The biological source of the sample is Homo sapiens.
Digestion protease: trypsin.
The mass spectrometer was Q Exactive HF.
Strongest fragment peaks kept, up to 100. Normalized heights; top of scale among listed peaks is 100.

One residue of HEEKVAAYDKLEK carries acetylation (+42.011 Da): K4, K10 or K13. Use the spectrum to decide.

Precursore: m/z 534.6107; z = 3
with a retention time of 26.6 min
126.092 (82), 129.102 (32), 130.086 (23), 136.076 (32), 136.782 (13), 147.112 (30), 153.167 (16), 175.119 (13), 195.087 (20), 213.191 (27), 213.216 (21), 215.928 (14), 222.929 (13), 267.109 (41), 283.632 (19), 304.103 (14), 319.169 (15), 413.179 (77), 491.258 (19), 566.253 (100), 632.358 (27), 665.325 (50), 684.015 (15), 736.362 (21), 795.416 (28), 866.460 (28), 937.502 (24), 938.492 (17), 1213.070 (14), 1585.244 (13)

The site is K4, that is, HEEK(ac)VAAYDKLEK. Agreement with b4 at 566.253, b5 at 665.325 and y6 at 795.416 is found for K4 but not for K10. K4, not K13, is consistent with y1 at 147.112, b4 at 566.253 and b5 at 665.325.

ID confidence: secure
Peak labels:
566.253,b4
126.092,K(ac)-NH3 immonium
665.325,b5
267.109,b2
136.076,Y immonium
129.102,y1-H2O
147.112,y1
795.416,y6
866.460,y7
632.358,y5
937.502,y8
130.086,y1-NH3
736.362,b6
283.632,b4++